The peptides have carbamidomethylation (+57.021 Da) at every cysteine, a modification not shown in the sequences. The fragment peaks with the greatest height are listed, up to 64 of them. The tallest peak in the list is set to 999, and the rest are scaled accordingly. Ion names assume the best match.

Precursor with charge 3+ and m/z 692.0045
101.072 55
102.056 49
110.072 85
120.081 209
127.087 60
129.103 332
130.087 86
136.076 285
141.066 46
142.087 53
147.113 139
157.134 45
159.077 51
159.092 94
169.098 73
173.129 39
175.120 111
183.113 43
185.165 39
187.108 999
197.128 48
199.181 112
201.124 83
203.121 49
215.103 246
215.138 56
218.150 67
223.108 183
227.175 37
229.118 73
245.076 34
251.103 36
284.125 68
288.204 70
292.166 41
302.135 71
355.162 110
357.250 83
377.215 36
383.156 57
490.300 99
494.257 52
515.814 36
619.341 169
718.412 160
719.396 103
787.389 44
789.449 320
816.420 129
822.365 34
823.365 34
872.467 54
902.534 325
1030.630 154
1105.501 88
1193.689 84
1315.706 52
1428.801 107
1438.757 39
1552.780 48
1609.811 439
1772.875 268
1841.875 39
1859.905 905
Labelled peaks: y_1 = 175.120, y_3 = 377.215, y_4 = 490.300, y_5 = 619.341, y_6 = 718.412, y_7 = 789.449, y_8 = 902.534, y_9 = 1030.630, y_9^2 = 515.814, y_10 = 1193.689, y_13 = 1552.780, y_14 = 1609.811, y_15 = 1772.875, y_16 = 1859.905, b_2 = 215.103, b_3 = 302.135, b_3-H2O = 284.125, a_2 = 187.108, internal LT-H2O = 197.128, internal VE-CO = 201.124, internal LT = 215.138, internal SY-CO = 223.108, internal VE = 229.118, internal DE = 245.076, internal SY = 251.103, internal YK = 292.166, imm. E = 102.056, imm. Y = 136.076
Candidates: {"DVSYGDDEYKLAVELTTR": "99%"}
Modifications: none | Formula: C90H140N22O34 | Explained intensity: 66% | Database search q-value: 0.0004 | Neutral mass: 2072.992 Da

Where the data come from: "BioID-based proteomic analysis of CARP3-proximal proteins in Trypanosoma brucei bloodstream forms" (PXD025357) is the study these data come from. Biological source: Trypanosoma brucei. Sample conditions: material: cells; time: bloodstream form. Proteins were proteolysed with trypsin. These spectra were measured on Q Exactive. Charge deconvolution was applied to those fragments whose charge was readable.